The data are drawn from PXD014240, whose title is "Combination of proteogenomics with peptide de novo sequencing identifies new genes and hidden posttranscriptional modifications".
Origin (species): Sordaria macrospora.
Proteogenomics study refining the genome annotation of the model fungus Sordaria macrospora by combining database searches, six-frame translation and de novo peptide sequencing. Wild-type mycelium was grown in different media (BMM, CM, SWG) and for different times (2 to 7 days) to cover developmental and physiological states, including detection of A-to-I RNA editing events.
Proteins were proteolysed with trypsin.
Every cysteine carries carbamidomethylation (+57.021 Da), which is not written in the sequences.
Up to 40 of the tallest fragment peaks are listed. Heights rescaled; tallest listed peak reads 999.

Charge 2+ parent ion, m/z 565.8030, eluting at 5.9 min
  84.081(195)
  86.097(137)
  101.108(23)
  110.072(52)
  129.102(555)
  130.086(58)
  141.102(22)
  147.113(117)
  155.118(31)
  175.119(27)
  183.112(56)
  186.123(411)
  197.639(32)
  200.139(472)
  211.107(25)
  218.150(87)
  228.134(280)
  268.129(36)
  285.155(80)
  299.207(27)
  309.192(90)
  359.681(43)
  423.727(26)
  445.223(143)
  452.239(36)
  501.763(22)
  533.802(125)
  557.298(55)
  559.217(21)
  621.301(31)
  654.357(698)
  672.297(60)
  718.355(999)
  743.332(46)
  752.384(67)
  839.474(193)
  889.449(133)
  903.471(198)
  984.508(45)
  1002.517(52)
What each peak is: 84.081 = Imm-K-NH3 | 86.097 = Imm-L/I | 101.108 = Imm-K | 175.119 = y1 | 186.123 = int GK | 200.139 = a2 | 211.107 = b2-NH3 | 228.134 = b2 | 268.129 = b3-NH3 | 285.155 = b3 | 299.207 = int LGK | 359.681 = y6++ | 423.727 = y7++ | 452.239 = y8++ | 533.802 = parent-CH4SO++ | 621.301 = y5 | 654.357 = y6-CH4SO | 718.355 = y6 | 839.474 = y8-CH4SO | 903.471 = y8
Peptide matches:
#1 NLGKPVEM(+15.99)AR [secure]
Modifications: oxidation on M8 | Chemical formula: C47H83N15O15S | Theoretical neutral mass: 1129.5914 Da | Bonds covered: 5 of 9 | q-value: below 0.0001 | Source protein: Imidazole glycerol phosphate synthase hisHF (SMACR_06935, A0A8S8ZRT9) | Order not fixed by the main ion series: N1-L2, V6-A9